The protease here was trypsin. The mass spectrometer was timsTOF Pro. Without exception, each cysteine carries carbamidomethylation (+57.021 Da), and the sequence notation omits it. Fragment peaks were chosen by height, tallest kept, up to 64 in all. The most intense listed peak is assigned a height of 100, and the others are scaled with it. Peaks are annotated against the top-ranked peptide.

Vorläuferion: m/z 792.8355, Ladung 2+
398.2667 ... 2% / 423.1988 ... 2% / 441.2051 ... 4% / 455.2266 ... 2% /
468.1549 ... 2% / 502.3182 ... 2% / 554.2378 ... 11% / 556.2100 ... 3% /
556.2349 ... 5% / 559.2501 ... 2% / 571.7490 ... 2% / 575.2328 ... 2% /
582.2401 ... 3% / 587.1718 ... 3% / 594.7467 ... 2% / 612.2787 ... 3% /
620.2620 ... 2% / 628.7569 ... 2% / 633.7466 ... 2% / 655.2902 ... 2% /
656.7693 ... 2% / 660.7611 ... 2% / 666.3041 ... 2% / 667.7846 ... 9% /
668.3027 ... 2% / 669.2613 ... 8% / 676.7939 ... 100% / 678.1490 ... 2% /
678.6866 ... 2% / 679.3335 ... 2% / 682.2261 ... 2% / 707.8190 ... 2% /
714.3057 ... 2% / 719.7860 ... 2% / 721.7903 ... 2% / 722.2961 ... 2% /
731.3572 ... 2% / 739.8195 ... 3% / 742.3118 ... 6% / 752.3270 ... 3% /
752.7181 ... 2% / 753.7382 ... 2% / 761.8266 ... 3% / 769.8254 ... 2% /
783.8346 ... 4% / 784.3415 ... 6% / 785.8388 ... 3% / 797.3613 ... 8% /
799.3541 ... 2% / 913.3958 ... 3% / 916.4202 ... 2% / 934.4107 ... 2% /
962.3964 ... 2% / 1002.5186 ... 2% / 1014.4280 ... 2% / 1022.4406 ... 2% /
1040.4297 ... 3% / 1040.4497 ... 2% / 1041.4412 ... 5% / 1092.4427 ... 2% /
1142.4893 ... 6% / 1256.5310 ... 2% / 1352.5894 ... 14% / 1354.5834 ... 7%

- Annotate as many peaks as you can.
  y4 at 554.2378, y5 +D at 669.2613, y6 +K at 797.3613, y8 +QD at 1040.4497, y11 +PNT at 1352.5894, y11 2+ at 676.7939, y12 2+ +M at 742.3118, b8 at 916.4202, b12 2+ at 719.7860, y8-H2O at 1022.4406, y11-H2O 2+ at 667.7846, b6-H2O at 655.2902, b9-NH3 at 1014.4280, precursor-H2O 2+ at 783.8346, precursor-NH3 2+ at 784.3415, int(PNTQ) at 441.2051, int(PNTQD) at 556.2349

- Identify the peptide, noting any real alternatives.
  #1 TMPNTQDKDYEDK	high, 99%

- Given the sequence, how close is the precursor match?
  The mass error is -13.2 ppm, as the calculated m/z is 792.8460.

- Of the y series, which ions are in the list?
  y4, y5, y6, y8, y11 and y12.

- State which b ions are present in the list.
  b8 and b12.

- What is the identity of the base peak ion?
  That peak, m/z 676.7939, is y11 2+: the last 11 residues (PNTQDKDYEDK), charge 2+.